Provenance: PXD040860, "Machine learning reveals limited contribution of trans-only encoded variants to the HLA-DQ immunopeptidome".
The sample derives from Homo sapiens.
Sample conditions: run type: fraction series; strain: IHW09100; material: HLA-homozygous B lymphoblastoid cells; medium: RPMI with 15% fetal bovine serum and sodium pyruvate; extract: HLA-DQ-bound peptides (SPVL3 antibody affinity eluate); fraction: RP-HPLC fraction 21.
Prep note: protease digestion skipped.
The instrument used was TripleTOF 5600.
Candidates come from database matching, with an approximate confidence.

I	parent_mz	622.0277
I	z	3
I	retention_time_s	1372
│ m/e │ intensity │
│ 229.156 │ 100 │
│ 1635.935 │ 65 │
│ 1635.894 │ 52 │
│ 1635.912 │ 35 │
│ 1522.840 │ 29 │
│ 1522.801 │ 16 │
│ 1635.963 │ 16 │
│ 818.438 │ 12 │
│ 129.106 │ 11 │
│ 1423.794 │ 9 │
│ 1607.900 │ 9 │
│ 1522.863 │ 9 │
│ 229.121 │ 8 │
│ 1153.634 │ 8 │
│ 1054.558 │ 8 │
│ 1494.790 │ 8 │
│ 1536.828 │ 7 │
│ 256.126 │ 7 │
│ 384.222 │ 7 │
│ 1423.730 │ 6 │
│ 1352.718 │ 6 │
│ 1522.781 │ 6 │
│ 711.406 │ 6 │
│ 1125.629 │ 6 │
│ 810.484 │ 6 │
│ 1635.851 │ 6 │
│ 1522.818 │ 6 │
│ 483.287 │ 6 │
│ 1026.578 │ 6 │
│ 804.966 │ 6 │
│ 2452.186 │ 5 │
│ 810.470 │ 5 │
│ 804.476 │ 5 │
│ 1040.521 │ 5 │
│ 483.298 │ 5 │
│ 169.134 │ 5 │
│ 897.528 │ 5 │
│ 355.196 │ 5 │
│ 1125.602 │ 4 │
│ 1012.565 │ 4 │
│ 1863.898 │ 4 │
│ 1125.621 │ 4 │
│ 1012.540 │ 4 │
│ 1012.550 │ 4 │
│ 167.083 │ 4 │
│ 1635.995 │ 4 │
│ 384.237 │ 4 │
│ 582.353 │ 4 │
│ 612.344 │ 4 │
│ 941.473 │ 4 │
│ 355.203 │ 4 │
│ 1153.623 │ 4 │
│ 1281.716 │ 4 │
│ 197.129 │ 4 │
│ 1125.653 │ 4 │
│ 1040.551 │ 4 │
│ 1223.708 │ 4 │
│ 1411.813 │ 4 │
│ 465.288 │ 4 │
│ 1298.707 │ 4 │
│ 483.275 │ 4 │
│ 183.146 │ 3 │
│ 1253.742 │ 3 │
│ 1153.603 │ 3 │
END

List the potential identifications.
- VPSAKVEVVEERQAIPL | firm, 99%

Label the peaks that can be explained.
- y2, 229.16
- y9, 1054.56
- y10, 1153.63
- b2, 197.13
- b4, 355.20
- b5, 483.30
- b6, 582.35
- b7, 711.41
- b8, 810.47
- b14, 1522.82
- b15, 1635.91
- b15^2+, 818.44
- b5-18, 465.29
- a2, 169.13
- a15, 1607.90
- int(PSA), 256.13
- int(PSAK), 384.22
- int(PSAKV), 483.29